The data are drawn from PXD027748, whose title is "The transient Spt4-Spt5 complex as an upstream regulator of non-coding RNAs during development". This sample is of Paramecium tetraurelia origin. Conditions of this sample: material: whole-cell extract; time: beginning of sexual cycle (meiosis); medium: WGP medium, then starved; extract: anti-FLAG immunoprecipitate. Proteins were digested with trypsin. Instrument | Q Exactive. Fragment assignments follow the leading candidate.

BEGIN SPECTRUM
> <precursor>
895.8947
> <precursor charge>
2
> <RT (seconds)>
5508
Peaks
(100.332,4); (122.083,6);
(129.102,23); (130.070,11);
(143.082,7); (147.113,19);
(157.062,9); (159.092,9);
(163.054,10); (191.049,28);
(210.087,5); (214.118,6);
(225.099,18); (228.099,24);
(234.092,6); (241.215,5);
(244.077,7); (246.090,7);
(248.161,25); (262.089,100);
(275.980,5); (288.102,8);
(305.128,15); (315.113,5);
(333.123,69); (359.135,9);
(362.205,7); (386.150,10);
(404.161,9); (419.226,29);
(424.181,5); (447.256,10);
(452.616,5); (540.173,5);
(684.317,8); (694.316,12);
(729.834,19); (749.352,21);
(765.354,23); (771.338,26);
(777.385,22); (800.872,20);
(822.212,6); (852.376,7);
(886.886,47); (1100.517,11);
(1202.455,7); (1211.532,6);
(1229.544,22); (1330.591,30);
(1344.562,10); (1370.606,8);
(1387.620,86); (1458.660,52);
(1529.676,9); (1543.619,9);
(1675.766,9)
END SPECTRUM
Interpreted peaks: no assignments
Top hit: no peptide assigned